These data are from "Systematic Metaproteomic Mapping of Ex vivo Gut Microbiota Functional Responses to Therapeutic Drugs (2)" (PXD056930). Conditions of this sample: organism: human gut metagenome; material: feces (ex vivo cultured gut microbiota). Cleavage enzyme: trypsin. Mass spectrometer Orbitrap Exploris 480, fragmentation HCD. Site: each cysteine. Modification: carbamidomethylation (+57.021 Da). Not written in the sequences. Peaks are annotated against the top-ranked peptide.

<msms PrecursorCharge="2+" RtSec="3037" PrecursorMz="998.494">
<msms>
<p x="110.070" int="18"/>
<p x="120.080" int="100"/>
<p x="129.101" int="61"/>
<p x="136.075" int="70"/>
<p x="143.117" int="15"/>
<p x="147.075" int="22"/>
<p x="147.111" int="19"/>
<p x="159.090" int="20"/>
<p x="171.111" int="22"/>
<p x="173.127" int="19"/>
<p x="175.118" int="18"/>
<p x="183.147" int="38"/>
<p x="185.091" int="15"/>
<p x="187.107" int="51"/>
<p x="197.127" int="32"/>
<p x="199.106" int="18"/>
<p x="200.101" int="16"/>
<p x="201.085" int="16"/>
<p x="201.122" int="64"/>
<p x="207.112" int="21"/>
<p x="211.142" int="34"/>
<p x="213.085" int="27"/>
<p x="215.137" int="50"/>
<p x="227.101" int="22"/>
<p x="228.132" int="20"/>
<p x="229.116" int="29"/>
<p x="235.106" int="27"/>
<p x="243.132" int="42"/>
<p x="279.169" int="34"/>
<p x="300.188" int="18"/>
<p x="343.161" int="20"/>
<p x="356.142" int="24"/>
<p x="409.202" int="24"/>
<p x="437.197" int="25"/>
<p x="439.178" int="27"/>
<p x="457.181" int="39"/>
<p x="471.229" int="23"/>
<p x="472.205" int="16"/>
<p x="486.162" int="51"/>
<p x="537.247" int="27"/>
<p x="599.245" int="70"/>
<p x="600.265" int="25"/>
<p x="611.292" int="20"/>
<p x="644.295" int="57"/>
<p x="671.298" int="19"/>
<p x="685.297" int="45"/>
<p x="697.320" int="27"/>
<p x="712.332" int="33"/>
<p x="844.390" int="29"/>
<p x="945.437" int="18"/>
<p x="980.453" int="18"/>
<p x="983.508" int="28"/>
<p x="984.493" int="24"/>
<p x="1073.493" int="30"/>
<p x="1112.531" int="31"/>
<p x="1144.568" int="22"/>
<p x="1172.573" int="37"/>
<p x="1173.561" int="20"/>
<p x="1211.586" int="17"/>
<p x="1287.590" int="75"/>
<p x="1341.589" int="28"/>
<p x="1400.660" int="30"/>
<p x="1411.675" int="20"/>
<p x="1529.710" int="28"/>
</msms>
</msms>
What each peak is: {"120.08": "immonium F", "279.17": "y2", "343.16": "int(QVD)", "471.23": "b4", "537.25": "b9^2", "644.30": "b11^2", "697.32": "b6", "844.39": "b7", "945.44": "b8", "1073.49": "b9", "1144.57": "a10", "1172.57": "b10", "1287.59": "b11", "1400.66": "b12", "1529.71": "b13"}
Ranking:
1) ADRQPEFTQVDIETSFL (confidence 90%)
Chemical formula: C88H134N22O31
Calculated monoisotopic mass: 1994.9585 Da
Observed mass: 1994.973 Da
Peptide ends: one end was not made by the enzyme
Stretches of unproven order: A1-Q4, P5-E6, T14-S15, F16-L17